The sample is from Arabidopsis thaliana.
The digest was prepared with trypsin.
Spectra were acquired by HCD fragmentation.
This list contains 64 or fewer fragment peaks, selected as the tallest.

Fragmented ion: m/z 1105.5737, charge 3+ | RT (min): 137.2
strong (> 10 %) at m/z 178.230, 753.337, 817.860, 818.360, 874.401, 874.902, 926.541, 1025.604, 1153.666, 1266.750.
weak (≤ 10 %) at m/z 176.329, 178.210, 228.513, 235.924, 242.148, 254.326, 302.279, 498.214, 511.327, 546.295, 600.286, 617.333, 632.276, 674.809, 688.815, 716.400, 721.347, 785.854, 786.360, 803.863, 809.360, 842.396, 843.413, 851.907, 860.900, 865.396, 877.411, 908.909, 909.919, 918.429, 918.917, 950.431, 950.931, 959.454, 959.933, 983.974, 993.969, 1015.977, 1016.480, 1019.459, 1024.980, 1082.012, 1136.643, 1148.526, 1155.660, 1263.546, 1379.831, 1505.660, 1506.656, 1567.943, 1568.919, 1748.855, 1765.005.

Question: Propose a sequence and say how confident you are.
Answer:
#1 GGM[+15.9949]VHPHTSVEDLEELSTLLQVPLVAGTVNR: 0.99

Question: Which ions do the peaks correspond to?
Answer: LQ internal (242.148), b5 (498.214), y5 (546.295), y6 (617.333), b12 2+ (632.276), b13 2+ (688.815), y7 (716.400), b14 2+ (753.337), b15 2+ (817.860), b15 2+ M+1 (818.360), b16-H2O 2+ (865.396), b16 2+ (874.401), b16 2+ M+1 (874.902), b17-H2O 2+ (908.909), y9 (926.541), b18-H2O 2+ (959.454), b19-H2O 2+ (1015.977), b19-H2O 2+ M+1 (1016.480), b10 (1019.459), b19 2+ (1024.980), y10 (1025.604), y11-NH3 (1136.643), b11 (1148.526), y11 (1153.666), b12 (1263.546), y12 (1266.750), y13 (1379.831), b14 (1505.660), b14 M+1 (1506.656), y15 (1567.943)

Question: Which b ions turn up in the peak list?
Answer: b5, b10, b11, b12, b13, b14, b15, b16 and b19.